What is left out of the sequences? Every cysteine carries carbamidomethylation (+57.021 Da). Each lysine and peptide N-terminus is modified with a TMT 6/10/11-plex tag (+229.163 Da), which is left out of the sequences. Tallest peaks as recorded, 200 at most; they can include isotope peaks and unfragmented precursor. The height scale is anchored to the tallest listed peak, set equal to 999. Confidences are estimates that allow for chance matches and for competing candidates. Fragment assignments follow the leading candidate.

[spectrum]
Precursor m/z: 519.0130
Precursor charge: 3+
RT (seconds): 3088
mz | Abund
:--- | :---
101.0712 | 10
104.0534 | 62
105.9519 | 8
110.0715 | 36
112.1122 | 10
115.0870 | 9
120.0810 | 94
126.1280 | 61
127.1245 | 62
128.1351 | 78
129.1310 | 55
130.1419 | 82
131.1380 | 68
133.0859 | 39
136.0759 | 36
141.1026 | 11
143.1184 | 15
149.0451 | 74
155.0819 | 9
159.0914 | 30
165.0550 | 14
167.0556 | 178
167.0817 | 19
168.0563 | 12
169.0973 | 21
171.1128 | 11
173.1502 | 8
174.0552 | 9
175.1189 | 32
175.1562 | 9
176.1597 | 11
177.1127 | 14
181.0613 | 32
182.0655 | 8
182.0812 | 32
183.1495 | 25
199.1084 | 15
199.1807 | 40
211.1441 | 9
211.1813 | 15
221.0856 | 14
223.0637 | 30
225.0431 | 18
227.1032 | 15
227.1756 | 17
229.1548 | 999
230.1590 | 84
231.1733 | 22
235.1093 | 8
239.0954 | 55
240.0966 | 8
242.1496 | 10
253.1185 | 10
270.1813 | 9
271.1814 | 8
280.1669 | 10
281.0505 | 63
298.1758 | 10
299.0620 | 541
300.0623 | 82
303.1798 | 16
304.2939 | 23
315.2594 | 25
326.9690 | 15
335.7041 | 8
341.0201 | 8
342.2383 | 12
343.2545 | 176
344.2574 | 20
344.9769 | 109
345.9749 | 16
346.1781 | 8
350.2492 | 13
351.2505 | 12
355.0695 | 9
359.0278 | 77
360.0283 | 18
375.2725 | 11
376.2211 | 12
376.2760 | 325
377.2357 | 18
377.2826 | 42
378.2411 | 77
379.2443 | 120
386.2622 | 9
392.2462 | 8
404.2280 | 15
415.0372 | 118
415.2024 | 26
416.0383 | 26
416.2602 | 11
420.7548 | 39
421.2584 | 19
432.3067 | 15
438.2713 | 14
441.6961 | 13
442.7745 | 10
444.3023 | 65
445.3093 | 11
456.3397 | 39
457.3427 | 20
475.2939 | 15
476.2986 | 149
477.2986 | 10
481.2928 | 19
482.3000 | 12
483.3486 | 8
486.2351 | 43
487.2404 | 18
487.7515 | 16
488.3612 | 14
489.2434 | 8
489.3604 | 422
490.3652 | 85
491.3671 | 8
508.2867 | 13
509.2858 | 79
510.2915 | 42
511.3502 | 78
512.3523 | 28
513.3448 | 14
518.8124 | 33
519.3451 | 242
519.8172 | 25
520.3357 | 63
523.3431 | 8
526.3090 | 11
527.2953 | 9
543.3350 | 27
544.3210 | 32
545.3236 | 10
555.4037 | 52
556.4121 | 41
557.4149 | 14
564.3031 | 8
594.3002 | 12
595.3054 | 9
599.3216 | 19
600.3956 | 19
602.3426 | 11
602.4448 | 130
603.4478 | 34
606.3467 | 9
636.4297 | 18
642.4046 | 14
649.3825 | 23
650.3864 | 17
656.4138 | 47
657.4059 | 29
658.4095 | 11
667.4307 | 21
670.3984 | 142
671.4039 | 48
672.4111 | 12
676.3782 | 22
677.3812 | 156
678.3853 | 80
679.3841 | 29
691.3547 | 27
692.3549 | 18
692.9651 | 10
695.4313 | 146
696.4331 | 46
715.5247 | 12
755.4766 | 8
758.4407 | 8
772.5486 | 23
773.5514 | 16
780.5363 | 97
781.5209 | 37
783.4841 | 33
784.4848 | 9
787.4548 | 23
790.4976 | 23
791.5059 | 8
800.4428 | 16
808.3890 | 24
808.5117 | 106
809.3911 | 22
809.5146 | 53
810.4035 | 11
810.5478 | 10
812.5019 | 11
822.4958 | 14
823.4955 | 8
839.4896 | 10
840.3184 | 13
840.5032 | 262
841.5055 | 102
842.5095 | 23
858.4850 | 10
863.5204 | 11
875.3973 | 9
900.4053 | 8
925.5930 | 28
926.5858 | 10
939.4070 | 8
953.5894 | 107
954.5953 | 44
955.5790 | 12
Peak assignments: 126.1280: reporter, 127.1245: reporter, 128.1351: reporter, 129.1310: reporter, 130.1419: reporter, 131.1380: reporter, 315.2594: a1, 343.2545: b1, 344.2574: b1 M+1, 376.2760: y1, 377.2826: y1 M+1, 444.3023: b2, 445.3093: b2 M+1, 489.3604: y2, 490.3652: y2 M+1, 491.3671: y2 M+2, 510.2915: int. PELGL, 523.3431: b3-H2O, 602.4448: y3, 603.4478: y3 M+1, 642.4046: a4, 670.3984: b4, 671.4039: b4 M+1, 672.4111: b4 M+2, 715.5247: y4, 772.5486: y5, 773.5514: y5 M+1, 783.4841: b5, 784.4848: b5 M+1, 822.4958: b6-H2O, 823.4955: b6-H2O M+1, 840.5032: b6, 841.5055: b6 M+1, 842.5095: b6 M+2, 925.5930: a7, 953.5894: b7, 954.5953: b7 M+1
Matches:
1. LTPELGLILK | 99%
Share of listed intensity explained: 30%
Bond coverage: 8 of 9
Observed mass: 1554.017 Da
Order taken from the database: P3-E4

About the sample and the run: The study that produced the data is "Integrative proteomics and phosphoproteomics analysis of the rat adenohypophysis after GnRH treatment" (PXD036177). Sampled organism(s): Rattus norvegicus. Conditions of this sample: material: adenohypophysis; multiplexed conditions: negative control and GnRH (gonadorelin) treated. The protease here was trypsin. Mass spectrometer: Q Exactive HF. Fragmentation method: HCD.